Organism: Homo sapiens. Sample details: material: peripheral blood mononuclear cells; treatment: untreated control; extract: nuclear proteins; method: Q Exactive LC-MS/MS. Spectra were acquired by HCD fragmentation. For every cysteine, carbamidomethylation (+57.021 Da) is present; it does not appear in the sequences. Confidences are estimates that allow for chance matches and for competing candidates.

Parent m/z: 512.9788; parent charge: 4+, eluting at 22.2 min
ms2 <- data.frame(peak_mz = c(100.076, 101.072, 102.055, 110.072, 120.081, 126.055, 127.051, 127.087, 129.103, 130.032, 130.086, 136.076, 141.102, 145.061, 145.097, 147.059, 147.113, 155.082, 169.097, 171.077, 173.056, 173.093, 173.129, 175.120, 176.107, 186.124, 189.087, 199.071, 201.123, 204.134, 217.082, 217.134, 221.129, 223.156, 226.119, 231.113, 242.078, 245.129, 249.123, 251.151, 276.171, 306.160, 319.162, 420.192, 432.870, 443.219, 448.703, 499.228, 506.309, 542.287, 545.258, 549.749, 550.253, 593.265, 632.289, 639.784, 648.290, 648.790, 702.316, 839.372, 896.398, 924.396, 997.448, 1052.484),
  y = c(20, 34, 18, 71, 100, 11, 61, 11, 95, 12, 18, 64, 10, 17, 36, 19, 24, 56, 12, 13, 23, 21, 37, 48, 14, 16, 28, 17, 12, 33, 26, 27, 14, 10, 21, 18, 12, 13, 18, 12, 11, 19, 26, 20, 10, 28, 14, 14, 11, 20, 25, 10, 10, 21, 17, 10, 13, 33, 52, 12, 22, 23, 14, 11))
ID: GDSEFTVQSTTGHCVHMR, 99%
Modified residues: only the fixed ones
Elemental formula: C83H129N27O30S2
Theoretical neutral mass: 2047.8840 Da
Precursor error: +1.0 ppm
Bonds covered: 11 of 17
Source protein: Heterogeneous nuclear ribonucleoprotein F (HNRNPF, P52597)
Location: 277-294
Taxon: Homo sapiens
Order not shown by the fragments: G1-D2, S3-Q8
Matched peaks: immonium F at 120.081 | immonium H at 110.072 | y(5) at 702.316 | y(1) at 175.120 | immonium Q at 101.072 | y(3) at 443.219 | b(2) at 173.056 | y(7) at 896.398 | y(10)^2 at 593.265 | y(6)^2 at 420.192 | y(4) at 542.287 | y(2) at 306.160 | immonium E at 102.055 | a(2) at 145.061 | y(8)^2 at 499.228 | y(8) at 997.448 | y(7)^2 at 448.703 | y(11)-H2O^2 at 648.290 | y(6) at 839.372 | b(3)-H2O at 242.078 | y(9)^2 iso1 at 550.253 | y(9)^2 at 549.749